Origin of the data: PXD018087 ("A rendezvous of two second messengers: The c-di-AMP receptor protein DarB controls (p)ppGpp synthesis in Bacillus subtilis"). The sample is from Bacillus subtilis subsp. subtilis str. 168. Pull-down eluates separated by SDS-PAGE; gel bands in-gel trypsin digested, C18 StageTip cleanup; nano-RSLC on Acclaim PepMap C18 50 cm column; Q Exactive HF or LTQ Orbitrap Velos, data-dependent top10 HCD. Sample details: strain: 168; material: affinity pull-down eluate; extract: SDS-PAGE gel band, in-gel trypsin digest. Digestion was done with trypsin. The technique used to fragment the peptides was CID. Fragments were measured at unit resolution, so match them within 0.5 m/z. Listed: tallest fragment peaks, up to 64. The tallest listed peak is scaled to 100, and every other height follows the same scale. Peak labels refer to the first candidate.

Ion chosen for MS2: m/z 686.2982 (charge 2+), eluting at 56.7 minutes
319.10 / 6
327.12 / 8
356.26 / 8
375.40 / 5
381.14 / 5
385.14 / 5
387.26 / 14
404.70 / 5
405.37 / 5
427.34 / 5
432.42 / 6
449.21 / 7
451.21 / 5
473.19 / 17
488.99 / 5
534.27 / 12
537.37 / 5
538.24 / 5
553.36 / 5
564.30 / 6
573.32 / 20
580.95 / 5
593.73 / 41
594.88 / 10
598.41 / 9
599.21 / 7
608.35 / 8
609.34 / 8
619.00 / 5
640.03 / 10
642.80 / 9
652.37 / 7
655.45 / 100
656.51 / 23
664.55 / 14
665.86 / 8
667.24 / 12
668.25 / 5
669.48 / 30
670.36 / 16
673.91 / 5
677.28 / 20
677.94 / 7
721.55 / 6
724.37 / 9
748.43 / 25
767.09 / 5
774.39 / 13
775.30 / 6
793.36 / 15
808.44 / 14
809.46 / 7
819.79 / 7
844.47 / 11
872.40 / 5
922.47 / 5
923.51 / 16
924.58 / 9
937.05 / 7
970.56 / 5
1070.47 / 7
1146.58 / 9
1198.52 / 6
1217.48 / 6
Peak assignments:
* 451.21 = y3+ +M(+15.99)ER
* 598.41 = y4+ +F
* 356.26 = y5++ +I
* 808.44 = y6+ +P
* 923.51 = y7+ +D
* 1070.47 = y8+ +M(+15.99)
* 593.73 = y9++ +D
* 642.80 = y10++ +V
* 449.21 = b4+
* 564.30 = b5+ +D
* 774.39 = b7+ +PI
* 677.28 = prec-H2O++
* 775.30 = b7+ 13C
* 809.46 = y6+ 13C
* 924.58 = y7+ 13C
Best candidate: SVDM(+15.99)DPIFM(+15.99)ER
Conf.: very high
Elemental formula: C57H90N14O21S2; Calculated monoisotopic mass: 1370.5846 Da; Precursor error: -2.0 ppm; Bonds covered: 8 of 10; Order not shown by the fragments: M9-R11